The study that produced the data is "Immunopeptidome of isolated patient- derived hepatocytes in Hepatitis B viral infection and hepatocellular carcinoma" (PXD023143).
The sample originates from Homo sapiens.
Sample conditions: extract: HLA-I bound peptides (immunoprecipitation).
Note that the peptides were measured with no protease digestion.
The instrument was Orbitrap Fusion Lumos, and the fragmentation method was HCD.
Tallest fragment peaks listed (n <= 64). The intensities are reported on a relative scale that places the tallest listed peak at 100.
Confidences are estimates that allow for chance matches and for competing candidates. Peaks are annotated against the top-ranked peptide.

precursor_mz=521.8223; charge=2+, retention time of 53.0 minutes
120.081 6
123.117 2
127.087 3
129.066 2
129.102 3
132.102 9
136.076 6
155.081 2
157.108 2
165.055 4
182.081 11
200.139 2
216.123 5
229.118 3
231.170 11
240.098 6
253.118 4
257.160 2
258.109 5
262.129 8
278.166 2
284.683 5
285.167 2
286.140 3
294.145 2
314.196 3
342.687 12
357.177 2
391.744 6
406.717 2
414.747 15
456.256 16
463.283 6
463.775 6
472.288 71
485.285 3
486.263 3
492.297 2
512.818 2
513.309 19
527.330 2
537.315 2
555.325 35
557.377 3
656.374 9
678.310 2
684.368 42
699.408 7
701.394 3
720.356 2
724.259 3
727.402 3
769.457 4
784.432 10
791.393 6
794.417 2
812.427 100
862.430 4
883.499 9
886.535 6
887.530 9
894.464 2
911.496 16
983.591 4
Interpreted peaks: 513.31 [p-NH3++], 656.37 [b6], 391.74 [y7-NH3++], 463.28 [b8++], 886.54 [y8], 769.46 [b7], 557.38 [y5], 486.26 [b4], 512.82 [p-H2O++], 257.16 [y2-NH3]
Sequence: RSLEAVIRV
Certainty: 90%
Molecular formula: C45H83N15O13 | Calculated mass: 1041.6295 Da | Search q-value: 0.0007 | Protein: Histone deacetylase 7 (HDAC7, Q8WUI4) | Protein positions: 882-890 | Species: Homo sapiens | Measured neutral mass: 1041.630 Da | Order not shown by the fragments: S2-E4, A5-V6